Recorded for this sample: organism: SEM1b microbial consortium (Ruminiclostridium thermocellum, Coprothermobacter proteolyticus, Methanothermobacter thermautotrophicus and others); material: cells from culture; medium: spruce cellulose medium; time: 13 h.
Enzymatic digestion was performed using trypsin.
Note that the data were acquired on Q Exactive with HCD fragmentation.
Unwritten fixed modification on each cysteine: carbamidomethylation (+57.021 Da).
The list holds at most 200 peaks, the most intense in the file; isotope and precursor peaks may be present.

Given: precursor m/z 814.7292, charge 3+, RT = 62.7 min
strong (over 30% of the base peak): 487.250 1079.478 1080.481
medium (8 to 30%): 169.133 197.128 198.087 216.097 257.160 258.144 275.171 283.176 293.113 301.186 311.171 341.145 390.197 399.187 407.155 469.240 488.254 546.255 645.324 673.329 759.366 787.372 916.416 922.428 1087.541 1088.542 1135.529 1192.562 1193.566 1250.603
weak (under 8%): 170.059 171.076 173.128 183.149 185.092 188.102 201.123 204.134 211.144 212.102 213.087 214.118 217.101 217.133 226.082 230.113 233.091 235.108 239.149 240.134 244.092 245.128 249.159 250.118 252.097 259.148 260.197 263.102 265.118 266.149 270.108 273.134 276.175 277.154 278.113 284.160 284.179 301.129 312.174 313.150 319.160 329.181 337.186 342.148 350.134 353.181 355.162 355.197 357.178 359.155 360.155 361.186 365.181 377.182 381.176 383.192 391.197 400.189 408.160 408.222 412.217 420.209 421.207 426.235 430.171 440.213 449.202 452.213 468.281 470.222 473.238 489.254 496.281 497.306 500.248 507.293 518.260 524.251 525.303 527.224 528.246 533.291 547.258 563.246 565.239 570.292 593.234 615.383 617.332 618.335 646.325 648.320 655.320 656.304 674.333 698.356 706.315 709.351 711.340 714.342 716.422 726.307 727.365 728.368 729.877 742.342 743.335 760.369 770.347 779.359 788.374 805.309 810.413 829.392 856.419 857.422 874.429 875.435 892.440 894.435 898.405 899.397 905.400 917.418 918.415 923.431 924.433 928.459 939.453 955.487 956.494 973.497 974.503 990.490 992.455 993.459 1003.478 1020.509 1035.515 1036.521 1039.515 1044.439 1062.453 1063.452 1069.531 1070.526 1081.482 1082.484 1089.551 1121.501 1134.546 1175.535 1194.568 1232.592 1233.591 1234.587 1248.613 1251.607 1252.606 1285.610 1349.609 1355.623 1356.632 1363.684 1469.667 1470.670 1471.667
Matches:
* AGSLPVSDFVNYIYENWPDQK	confident
Molecular formula: C113H160N26O35
Calculated mass: 2441.1539 Da
Matched intensity: 75%
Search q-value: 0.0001
Source protein: Probable butyrate kinase (buk, B5Y8N0)
Residues: 223-243
Protein's organism: Coprothermobacter proteolyticus
Neutral mass: 2441.166 Da
Order taken from the database: A1-S3, S7-D8, Q20-K21
Interpreted peaks:
275.171,y2
390.197,y3
487.250,y4
673.329,y5
787.372,y6
916.416,y7
1079.478,y8
1192.562,y9
1355.623,y10
1469.667,y11
216.097,b3
329.181,b4
426.235,b5
525.303,b6
727.365,b8
874.429,b9
973.497,b10
1087.541,b11
1250.603,b12
1363.684,b13
257.160,y2-H2O
258.144,y2-NH3
469.240,y4-H2O
470.222,y4-NH3
655.320,y5-H2O
656.304,y5-NH3
770.347,y6-NH3
898.405,y7-H2O
1062.453,y8-NH3
1175.535,y9-NH3
198.087,b3-H2O
311.171,b4-H2O
408.222,b5-H2O
507.293,b6-H2O
709.351,b8-H2O
856.419,b9-H2O
955.487,b10-H2O
1069.531,b11-H2O
1232.592,b12-H2O
188.102,a3
301.186,a4
497.306,a6
169.133,internal PV-CO
173.128,internal SL-CO
183.149,internal LP-CO
185.092,internal PD-CO
197.128,internal PV
201.123,internal SL
211.144,internal LP
213.087,internal PD
214.118,internal VN
226.082,internal EN-H2O
235.108,internal DF-CO
244.092,internal EN
249.159,internal YI-CO
250.118,internal NY-CO
263.102,internal DF
265.118,internal YE-CO
266.149,internal PVS-H2O
273.134,internal NW-CO
277.154,internal YI
278.113,internal NY
284.160,internal PVS
293.113,internal YE
301.129,internal NW
341.145,internal PDQ
350.134,internal SDF
355.197,internal GSLP
361.186,internal FVN
377.182,internal VNY
391.197,internal NYI
399.187,internal PVSD
407.155,internal YEN
430.171,internal ENW
449.202,internal VSDF
524.251,internal FVNY
527.224,internal ENWP
546.255,internal PVSDF
593.234,internal YENW
645.324,internal PVSDFV
217.101,b3 isotope
259.148,y2-NH3 isotope
276.175,y2 isotope
312.174,b4-H2O isotope
342.148,internal PDQ isotope
400.189,internal PVSD isotope
408.160,internal YEN isotope
488.254,y4 isotope
489.254,y4 2nd isotope
547.258,internal PVSDF isotope
646.325,internal PVSDFV isotope
674.333,y5 isotope
728.368,b8 isotope
788.374,y6 isotope
857.422,b9-H2O isotope
875.435,b9 isotope
917.418,y7 isotope
918.415,y7 2nd isotope
956.494,b10-H2O isotope
974.503,b10 isotope
1063.452,y8-NH3 isotope
1070.526,b11-H2O isotope
1080.481,y8 isotope
1081.482,y8 2nd isotope
1082.484,y8 3rd isotope
1088.542,b11 isotope
1089.551,b11 2nd isotope
1193.566,y9 isotope
1194.568,y9 2nd isotope
1233.591,b12-H2O isotope
1234.587,b12-H2O 2nd isotope
1251.607,b12 isotope
1252.606,b12 2nd isotope
1356.632,y10 isotope
1470.670,y11 isotope
1471.667,y11 2nd isotope